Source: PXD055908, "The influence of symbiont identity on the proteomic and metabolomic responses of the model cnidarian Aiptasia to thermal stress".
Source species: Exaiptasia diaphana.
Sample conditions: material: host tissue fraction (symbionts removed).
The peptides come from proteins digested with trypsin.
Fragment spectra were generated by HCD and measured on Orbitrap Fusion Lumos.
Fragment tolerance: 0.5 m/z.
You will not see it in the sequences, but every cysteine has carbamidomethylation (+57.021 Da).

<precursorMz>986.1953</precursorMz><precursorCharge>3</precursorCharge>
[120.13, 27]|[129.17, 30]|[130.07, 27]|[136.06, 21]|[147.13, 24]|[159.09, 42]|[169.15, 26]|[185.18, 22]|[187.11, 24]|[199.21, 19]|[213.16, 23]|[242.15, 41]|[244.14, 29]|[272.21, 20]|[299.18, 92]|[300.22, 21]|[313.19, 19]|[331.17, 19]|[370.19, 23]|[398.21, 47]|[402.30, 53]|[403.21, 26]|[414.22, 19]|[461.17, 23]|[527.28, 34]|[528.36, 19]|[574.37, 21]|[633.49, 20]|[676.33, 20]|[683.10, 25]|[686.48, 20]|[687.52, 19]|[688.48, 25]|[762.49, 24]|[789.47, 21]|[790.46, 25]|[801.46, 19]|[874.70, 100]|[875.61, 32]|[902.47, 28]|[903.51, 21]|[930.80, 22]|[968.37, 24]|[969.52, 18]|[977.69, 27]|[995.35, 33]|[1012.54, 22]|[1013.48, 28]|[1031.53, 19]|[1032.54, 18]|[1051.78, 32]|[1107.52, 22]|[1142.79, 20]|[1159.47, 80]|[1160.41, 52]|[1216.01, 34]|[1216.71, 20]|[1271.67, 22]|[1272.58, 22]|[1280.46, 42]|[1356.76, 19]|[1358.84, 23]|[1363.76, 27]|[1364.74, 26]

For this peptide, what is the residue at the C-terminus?
Lysine, i.e. K.

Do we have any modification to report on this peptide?
Yes, acetylation on the N-terminus.

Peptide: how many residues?
26 amino acid residues.

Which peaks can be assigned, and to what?
mz,ion
129.17,y1-H2O
147.13,y1
242.15,b2
299.18,b3
370.19,a4
398.21,b4
527.28,b5
633.49,y5
676.33,b18+++
874.70,y15++
995.35,y17++
1013.48,b18++
1051.78,y18++
1159.47,y20++
1216.01,y21++
1271.67,y11
1272.58,y11 isotope
1280.46,y22++

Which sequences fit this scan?
[Acetyl]-AQGVEISQLQIPHLEALRGQLEEEVK - 99%

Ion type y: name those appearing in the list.
y1, y5, y11, y15, y17, y18, y20, y21 and y22.

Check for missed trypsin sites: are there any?
Yes, 1: after R18.

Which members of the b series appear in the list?
b2, b3, b4, b5 and b18.

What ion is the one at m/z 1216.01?
The m/z 1216.01 peak is y21++, meaning the last 21 residues (ISQLQIPHLEALRGQLEEEVK), charge 2+.